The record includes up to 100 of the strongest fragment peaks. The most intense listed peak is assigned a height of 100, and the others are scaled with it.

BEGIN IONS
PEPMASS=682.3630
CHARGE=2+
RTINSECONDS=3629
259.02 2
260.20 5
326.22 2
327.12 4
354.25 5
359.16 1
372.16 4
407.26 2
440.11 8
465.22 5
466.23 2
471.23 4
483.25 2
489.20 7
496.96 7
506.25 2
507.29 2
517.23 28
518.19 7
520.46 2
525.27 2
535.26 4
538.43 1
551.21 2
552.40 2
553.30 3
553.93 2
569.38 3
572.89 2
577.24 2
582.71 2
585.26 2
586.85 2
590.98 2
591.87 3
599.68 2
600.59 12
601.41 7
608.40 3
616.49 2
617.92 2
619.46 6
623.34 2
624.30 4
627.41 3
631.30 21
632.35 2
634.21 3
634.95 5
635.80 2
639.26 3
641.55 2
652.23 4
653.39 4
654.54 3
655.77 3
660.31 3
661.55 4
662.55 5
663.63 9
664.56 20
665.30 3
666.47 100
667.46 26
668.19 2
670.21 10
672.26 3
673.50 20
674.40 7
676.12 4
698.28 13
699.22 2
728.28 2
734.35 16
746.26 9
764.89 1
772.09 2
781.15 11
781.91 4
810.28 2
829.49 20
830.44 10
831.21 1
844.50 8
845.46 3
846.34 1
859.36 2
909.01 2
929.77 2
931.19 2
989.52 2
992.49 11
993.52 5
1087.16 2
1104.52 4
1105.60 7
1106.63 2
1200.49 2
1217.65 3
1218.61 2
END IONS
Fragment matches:
260.20  y2
569.38  y5
666.47  y6
829.49  y7
992.49  y8
1105.60  y9
372.16  b3
535.26  b4
698.28  b5
1104.52  b9
354.25  b3-H2O
517.23  b4-H2O
670.21  a5
673.50  p-H2O 2+
518.19  b4-H2O 13C
667.46  y6 13C
699.22  b5 13C
830.44  y7 13C
993.52  y8 13C
1106.63  y9 13C
Ranked matches: {"EELYM[+31.9898]PPLVIK": "90%"}
Molecular formula: C63H102N12O19S | Monoisotopic mass: 1362.7105 Da | Explained intensity: 48% | Backbone bonds with an ion: 6 of 10 | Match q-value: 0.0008 | Neutral mass: 1362.711 Da

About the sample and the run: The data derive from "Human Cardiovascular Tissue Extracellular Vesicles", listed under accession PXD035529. Sample conditions: organism: Homo sapiens; material: carotid artery tissue extracellular vesicles. Digestion: trypsin. These are CID spectra acquired on Orbitrap Fusion Lumos. The fragment scans are low resolution (about ±0.5 m/z).